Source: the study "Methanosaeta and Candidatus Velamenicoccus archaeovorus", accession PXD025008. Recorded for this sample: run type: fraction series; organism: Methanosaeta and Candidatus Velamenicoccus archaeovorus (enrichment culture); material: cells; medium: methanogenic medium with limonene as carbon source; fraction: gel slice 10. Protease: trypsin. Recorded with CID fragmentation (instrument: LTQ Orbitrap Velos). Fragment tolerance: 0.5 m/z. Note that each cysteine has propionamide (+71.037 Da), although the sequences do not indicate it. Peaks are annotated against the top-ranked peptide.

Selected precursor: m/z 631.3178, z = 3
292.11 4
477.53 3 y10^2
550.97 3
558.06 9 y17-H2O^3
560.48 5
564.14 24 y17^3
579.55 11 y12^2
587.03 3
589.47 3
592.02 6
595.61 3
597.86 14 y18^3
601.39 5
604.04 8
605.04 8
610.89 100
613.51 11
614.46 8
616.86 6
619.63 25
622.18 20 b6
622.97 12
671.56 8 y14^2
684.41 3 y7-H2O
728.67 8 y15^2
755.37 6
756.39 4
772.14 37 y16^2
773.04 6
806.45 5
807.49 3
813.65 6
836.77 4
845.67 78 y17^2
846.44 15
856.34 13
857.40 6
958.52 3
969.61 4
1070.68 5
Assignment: TTM[Oxidation]SNALGFGGHNATVVAK, 0.90
Chemical formula: C80H130N24O27S; Monoisotopic mass: 1890.9258 Da; Mass error: +3.0 ppm; Matched intensity: 43%; Bonds covered: 8 of 18; Residues the ladder does not order: G8-F9, G10-K19